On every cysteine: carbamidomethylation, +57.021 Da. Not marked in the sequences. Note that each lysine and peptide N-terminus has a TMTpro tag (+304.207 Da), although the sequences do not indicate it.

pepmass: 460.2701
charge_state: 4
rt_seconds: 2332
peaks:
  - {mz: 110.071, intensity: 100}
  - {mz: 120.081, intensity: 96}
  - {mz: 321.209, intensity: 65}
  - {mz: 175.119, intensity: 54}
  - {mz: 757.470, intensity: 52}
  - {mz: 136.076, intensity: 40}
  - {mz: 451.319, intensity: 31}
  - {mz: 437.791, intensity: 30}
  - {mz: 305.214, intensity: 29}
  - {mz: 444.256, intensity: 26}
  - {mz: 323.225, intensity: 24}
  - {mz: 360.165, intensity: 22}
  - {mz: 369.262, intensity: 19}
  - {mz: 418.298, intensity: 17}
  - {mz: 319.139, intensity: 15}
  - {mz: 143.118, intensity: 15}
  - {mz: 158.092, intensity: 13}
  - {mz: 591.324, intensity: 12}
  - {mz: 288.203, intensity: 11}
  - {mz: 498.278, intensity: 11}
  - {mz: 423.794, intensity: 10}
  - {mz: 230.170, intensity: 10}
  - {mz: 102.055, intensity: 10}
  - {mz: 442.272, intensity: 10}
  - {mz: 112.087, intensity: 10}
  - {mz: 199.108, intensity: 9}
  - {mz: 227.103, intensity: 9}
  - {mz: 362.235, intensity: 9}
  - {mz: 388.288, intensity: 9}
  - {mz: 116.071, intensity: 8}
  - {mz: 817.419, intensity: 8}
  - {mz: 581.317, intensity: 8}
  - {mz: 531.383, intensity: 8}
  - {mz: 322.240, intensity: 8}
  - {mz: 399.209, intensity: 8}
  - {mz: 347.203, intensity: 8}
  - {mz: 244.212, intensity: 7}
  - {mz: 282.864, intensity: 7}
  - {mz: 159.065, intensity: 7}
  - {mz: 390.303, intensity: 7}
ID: KHFPEFPATR, probability 99%
Modifications: only the fixed ones; Elemental formula: C74[13C]14H134N18[15N]4O20; Precursor error: +0.9 ppm; Explained intensity: 51%; Bond coverage: 7 of 9; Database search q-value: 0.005; Source protein: Coiled-coil domain-containing protein 50 (CCDC50, Q8IVM0); Position in protein: 129-138
Peak labels: 102.06: imm(E), 110.07: imm(H), 112.09: imm(R-NH3), 120.08: imm(F), 158.09: y1-NH3, 175.12: y1, 199.11: internal PE-CO, 227.10: internal PE, 305.21: cleaved tag, 347.20: y3, 369.26: b1 2+, 437.79: b2 2+, 444.26: y4, 591.32: y5, 817.42: y7

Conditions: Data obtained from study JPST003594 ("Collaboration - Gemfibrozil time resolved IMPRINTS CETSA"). The material is from Homo sapiens. Recorded for this sample: strain: PC3; fraction: 17. Proteins were proteolysed with trypsin. Mass spectrometer Q Exactive, fragmentation HCD.